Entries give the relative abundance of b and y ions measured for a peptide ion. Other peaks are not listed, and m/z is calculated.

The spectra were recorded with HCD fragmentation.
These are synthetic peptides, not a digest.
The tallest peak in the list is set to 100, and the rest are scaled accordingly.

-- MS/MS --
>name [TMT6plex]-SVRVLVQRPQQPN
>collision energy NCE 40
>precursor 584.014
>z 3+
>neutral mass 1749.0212
'133.061','17' <y1>
'230.114','100' <y2>
'286.690','66' <b3²⁺>
'317.202','14' <b1>
'336.224','7' <b4²⁺>
'358.172','3' <y3>
'392.766','21' <b5²⁺>
'416.271','24' <b2>
'442.300','41' <b6²⁺>
'506.329','34' <b7²⁺>
'583.283','7' <y5>
'632.906','41' <b9²⁺>
'696.935','38' <b10²⁺>
'717.420','3' <y12²⁺>
'760.965','10' <b11²⁺>
'883.593','3' <b6>
'966.512','14' <y8>
'1011.651','7' <b7>
'1079.596','10' <y9>
'1178.664','7' <y10>

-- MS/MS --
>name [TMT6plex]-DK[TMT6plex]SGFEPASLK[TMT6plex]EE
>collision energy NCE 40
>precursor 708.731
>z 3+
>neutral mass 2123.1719
'345.197','24' <b1>
'351.731','6' <b2²⁺>
'395.247','9' <b3²⁺>
'423.758','27' <b4²⁺>
'497.292','36' <b5²⁺>
'501.787','6' <y7²⁺>
'561.813','100' <b6²⁺>
'610.340','33' <b7²⁺>
'634.361','37' <y3>
'645.858','20' <b8²⁺>
'689.374','20' <b9²⁺>
'702.455','4' <b2>
'745.916','5' <b10²⁺>
'747.445','16' <y4>
'789.487','4' <b3>
'834.477','35' <y5>
'846.509','10' <b4>
'890.498','8' <y12²⁺>
'905.514','18' <y6>
'993.577','11' <b5>
'1002.567','55' <y7>
'1122.620','18' <b6>
'1131.609','5' <y8>
'1290.709','2' <b8>
'1335.699','3' <y10>
'1377.741','2' <b9>
'1422.731','2' <y11>

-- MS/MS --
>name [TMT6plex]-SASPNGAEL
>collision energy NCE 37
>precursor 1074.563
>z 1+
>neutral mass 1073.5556
'261.145','1' <y2>
'317.202','48' <b1>
'388.239','76' <b2>
'475.271','100' <b3>
'572.324','2' <b4>
'600.299','14' <y6>
'686.367','22' <b5>
'687.331','2' <y7>
'743.389','25' <b6>
'814.426','17' <b7>
'943.468','13' <b8>

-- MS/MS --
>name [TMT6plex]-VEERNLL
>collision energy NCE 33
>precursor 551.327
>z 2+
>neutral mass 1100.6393
'132.102','16' <y1>
'245.186','15' <y2>
'329.239','45' <b1>
'372.216','79' <b4²⁺>
'429.238','96' <b5²⁺>
'458.281','100' <b2>
'485.780','77' <b6²⁺>
'515.330','43' <y4>
'587.324','49' <b3>
'644.373','81' <y5>
'773.415','40' <y6>

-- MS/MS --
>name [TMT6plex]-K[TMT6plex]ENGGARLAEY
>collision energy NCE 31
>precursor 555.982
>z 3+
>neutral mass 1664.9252
'182.081','86' <y1>
'294.218','29' <b1²⁺>
'358.739','82' <b2²⁺>
'415.760','50' <b3²⁺>
'444.271','18' <b4²⁺>
'472.782','18' <b5²⁺>
'508.300','50' <b6²⁺>
'651.346','25' <y5>
'678.412','18' <b9²⁺>
'742.933','39' <b10²⁺>
'836.426','54' <y8>
'950.469','100' <y9>
'1079.512','54' <y10>

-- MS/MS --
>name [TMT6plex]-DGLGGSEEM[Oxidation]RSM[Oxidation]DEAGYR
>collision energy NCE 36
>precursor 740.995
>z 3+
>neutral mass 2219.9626
'175.119','57' <y1>
'338.182','5' <y2>
'345.197','61' <b1>
'395.204','11' <y3>
'402.219','14' <b2>
'466.241','61' <y4>
'472.693','2' <y8²⁺>
'515.303','24' <b3>
'550.743','6' <y9²⁺>
'572.324','13' <b4>
'595.283','100' <y5>
'624.261','12' <y10²⁺>
'629.346','23' <b5>
'639.303','8' <b10²⁺>
'682.819','2' <b11²⁺>
'688.782','4' <y11²⁺>
'710.310','24' <y6>
'716.378','23' <b6>
'756.337','2' <b12²⁺>
'813.850','16' <b13²⁺>
'845.420','52' <b7>
'853.841','3' <y15²⁺>
'857.346','6' <y7>
'913.890','3' <b15²⁺>
'938.894','5' <y17²⁺>
'942.401','7' <b16²⁺>
'944.378','15' <y8>
'974.463','72' <b8>
'1023.933','4' <b17²⁺>
'1121.498','3' <b9>

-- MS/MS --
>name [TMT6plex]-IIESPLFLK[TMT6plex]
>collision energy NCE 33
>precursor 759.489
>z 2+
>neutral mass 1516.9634
'343.254','100' <b1>
'376.276','65' <y1>
'456.338','51' <b2>
'489.360','31' <y2>
'585.381','77' <b3>
'636.428','28' <y3>
'672.413','65' <b4>
'749.512','7' <y4>
'846.565','86' <y5>
'882.550','24' <b6>
'933.597','56' <y6>
'1029.618','25' <b7>
'1062.640','44' <y7>
'1142.702','22' <b8>
'1175.724','69' <y8>

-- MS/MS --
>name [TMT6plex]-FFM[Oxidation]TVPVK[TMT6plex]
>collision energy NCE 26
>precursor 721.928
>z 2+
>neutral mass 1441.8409
'376.276','35' <y1>
'377.239','28' <b1>
'524.307','22' <b2>
'572.397','100' <y3>
'671.342','8' <b3>
'671.465','16' <y4>
'772.390','8' <b4>
'772.513','16' <y5>
'871.459','45' <b5>
'919.548','10' <y6>
'1066.617','18' <y7>
'1067.580','18' <b7>

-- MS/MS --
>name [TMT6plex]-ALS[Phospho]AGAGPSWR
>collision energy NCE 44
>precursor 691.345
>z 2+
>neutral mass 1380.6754
'175.119','79' <y1>
'301.207','100' <b1>
'361.198','14' <y2>
'401.204','4' <y8²⁺>
'414.291','25' <b2>
'545.283','13' <y4>
'602.305','11' <y5>
'673.342','3' <y6>
'709.348','2' <b5>
'730.363','9' <y7>
'801.400','10' <y8>

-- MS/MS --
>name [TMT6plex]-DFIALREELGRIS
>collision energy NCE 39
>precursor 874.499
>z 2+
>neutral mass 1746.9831
'106.050','3' <y1>
'219.134','7' <y2>
'345.197','100' <b1>
'375.235','4' <y3>
'432.257','7' <y4>
'473.290','4' <b6²⁺>
'492.266','48' <b2>
'545.341','27' <y5>
'602.332','17' <b8²⁺>
'605.350','33' <b3>
'628.870','5' <y11²⁺>
'658.874','5' <b9²⁺>
'674.383','14' <y6>
'676.387','40' <b4>
'687.385','13' <b10²⁺>
'702.404','90' <y12²⁺>
'765.435','36' <b11²⁺>
'789.471','19' <b5>
'803.426','15' <y7>
'821.978','10' <b12²⁺>
'1074.615','5' <b7>
'1143.648','13' <y10>
'1203.657','6' <b8>

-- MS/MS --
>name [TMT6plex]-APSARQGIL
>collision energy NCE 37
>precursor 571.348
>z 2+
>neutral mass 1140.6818
'132.102','7' <y1>
'245.186','5' <y2>
'301.207','100' <b1>
'302.207','9' <y3>
'356.719','37' <b5²⁺>
'398.260','3' <b2>
'420.748','7' <b6²⁺>
'421.248','6' <y8²⁺>
'430.266','2' <y4>
'449.259','18' <b7²⁺>
'485.292','13' <b3>
'505.801','21' <b8²⁺>
'556.329','24' <b4>
'586.367','4' <y5>
'657.404','4' <y6>
'712.430','4' <b5>
'744.436','5' <y7>
'841.489','99' <y8>

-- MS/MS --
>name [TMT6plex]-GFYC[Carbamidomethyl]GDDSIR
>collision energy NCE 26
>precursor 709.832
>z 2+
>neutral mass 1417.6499
'175.119','76' <y1>
'287.192','11' <b1>
'375.235','100' <y3>
'434.260','17' <b2>
'490.262','72' <y4>
'597.323','15' <b3>
'662.310','12' <y6>
'757.354','14' <b4>
'814.376','6' <b5>
'822.341','6' <y7>
'929.402','66' <b6>
'985.404','9' <y8>
'1044.429','92' <b7>
'1131.461','28' <b8>
'1132.473','15' <y9>
'1244.546','24' <b9>

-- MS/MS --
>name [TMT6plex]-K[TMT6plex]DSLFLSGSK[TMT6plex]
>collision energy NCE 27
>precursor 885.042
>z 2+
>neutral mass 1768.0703
'376.276','20' <y1>
'520.329','20' <y3>
'587.428','40' <b1>
'607.361','40' <y4>
'702.455','100' <b2>
'867.514','40' <y6>
'902.571','20' <b4>
'1049.640','20' <b5>
'1067.630','80' <y8>
'1162.724','20' <b6>
'1182.657','20' <y9>